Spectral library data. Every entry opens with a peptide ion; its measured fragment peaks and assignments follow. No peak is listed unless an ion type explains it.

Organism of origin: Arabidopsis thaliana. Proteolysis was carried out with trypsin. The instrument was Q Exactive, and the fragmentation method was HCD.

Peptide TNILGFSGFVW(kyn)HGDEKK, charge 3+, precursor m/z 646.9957
147.113 98 y1
177.101 45 int GF-CO
188.103 55 a2
198.087 37 b2-H2O
199.071 54 b2-NH3
199.180 90 int IL-CO
200.139 40 int NI-CO
205.097 45 int GF
216.097 999 b2
227.175 53 int IL
228.134 23 int NI
275.207 78 y2
292.128 53 int GFS
301.187 35 a3
312.153 25 b3-NH3
329.181 283 b3
386.242 32 y3-H2O
404.248 61 y3
576.297 117 y5
595.285 22 y10-NH3²⁺
603.798 37 y10²⁺
713.356 123 y6
720.846 67 y12²⁺
740.355 52 y13-H2O²⁺
749.358 314 y13²⁺
796.890 36 y14-H2O²⁺
805.901 249 y14²⁺
862.443 64 y15²⁺
886.405 46 y7-NH3
903.431 122 y7
1002.500 87 y8
1149.563 34 y9
1206.585 74 y10
1293.622 75 y11
1497.701 28 y13
Confidence: 90%

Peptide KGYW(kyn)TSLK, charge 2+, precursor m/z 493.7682
84.081 999 immonium K-NH3
86.097 301 immonium L/I
101.107 61 a1
129.102 727 y1-H2O
130.086 229 y1-NH3
136.075 68 immonium Y
147.112 374 y1
168.113 20 b2-H2O
169.096 62 b2-NH3
186.123 44 b2
260.196 72 y2
347.227 63 y3
349.186 23 b3
448.274 63 y4
484.764 46 prec-H2O²⁺
485.253 263 prec-NH3²⁺
621.321 55 y5-NH3
638.347 51 y5
727.337 35 b6
801.408 76 y6
822.410 37 b7-H2O
840.422 53 b7
858.431 360 y7
Confidence: 90%